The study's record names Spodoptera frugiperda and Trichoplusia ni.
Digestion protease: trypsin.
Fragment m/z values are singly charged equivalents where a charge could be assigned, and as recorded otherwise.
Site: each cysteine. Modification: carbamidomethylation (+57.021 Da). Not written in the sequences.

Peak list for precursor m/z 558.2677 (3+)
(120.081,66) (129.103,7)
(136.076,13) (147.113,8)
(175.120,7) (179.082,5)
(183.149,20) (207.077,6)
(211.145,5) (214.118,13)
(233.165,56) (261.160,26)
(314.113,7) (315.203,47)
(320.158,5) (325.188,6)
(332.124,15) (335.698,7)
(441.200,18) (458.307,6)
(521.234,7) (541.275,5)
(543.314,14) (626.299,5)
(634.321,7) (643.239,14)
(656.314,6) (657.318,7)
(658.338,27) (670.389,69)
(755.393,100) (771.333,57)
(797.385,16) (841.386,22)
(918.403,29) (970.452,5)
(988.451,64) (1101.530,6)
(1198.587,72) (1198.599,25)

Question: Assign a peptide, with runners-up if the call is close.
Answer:
* KPPSMDDFPDLDPAK (secure)

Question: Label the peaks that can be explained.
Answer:
147.113 → y1
315.203 → y3
543.314 → y5
658.338 → y6
755.393 → y7
541.275 → b5
771.333 → b7
918.403 → b8
129.103 → y1-H2O
441.200 → internal-PDLD
643.239 → internal-PPSMDD
120.081 → immonium F

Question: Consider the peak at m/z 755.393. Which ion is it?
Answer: Ion y7 is the peak at m/z 755.393: the last 7 residues (PDLDPAK), charge 1+.

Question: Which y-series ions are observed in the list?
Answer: y1, y3, y5, y6 and y7.

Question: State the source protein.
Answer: Protein CASC3 (LOC113494111, A0A7E5VIH8, Trichoplusia ni), residues 198 to 212.

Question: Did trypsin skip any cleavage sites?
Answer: It has none.